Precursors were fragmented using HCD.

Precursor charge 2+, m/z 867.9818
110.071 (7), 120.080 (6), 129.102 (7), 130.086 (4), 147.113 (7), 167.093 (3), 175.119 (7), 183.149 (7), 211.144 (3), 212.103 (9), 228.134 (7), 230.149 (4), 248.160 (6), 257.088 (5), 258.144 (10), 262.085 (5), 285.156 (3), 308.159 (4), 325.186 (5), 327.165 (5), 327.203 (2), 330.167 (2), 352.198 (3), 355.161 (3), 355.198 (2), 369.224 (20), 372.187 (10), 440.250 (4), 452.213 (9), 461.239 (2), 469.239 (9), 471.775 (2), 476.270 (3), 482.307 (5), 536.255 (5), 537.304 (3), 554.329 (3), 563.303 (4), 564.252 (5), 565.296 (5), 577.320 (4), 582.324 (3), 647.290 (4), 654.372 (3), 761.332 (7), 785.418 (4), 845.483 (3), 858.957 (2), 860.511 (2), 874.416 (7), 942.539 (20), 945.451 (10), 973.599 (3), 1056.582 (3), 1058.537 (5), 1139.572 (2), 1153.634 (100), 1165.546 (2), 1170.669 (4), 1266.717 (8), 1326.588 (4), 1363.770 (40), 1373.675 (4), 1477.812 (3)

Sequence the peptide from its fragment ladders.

Precursor at m/z 867.9818 and 2+, hence neutral mass 1733.949 Da.

Reading from the C-terminal end, the y series starts at water plus a proton (19.018):
y1 175.119: +156.101 = R
y3 369.224: +194.105 = perhaps P + P
y4 482.307: +113.083 = L/I
y(n) 845.483: +363.176 = a gap that this step does not resolve
y(n) 942.539: +97.056 = P
y(n) 1056.582: +114.043 = N
y(n) 1153.634: +97.052 = P
y(n) 1266.717: +113.083 = L/I
y(n) 1363.770: +97.053 = P
y(n) 1477.812: +114.042 = N
How far from the last y ion to MH+? 257.14 = a gap that may be E + K, or R + T (this step gives no order)

b series | from N-terminus | start H+ (1.007):
b(n) 258.144: +257.137 = a gap that may be E + K, or R + T (this step gives no order)
b(n) 372.187: +114.043 = N
b(n) 469.239: +97.052 = P
b(n) 582.324: +113.085 = L/I

The steps fix [257.137]NPLPNP[363.176]L[194.105]R, where a mass stands for residues that they leave open. L is written for L/I.

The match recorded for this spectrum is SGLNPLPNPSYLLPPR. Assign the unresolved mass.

Gap 257.137 -> SGL (257.138)
Gap 363.176 -> SYL (363.179)
Gap 194.105 -> PP (194.106)
Total: 1733.946 Da calculated, 1733.949 Da from the precursor.

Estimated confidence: high
Annotation: 1153.634: y10, 1363.770: y12, 942.539: y8, 369.224: y3, 372.187: b4, 258.144: b3, 212.103: internal NP, 452.213: b5-17, 469.239: b5, 1266.717: y11, 183.149: internal PL-28, 175.119: y1, 228.134: internal LN, 325.186: internal LNP, 482.307: y4, 565.296: b6-17, 577.320: y10(2+), 230.149: a3, 1056.582: y9, 582.324: b6, 352.198: y3-17, 285.156: internal GLN, 554.329: a6, 355.161: b4-17, 211.144: internal PL, 845.483: y7, 1477.812: y13, 471.775: y8(2+), 461.239: internal PSYL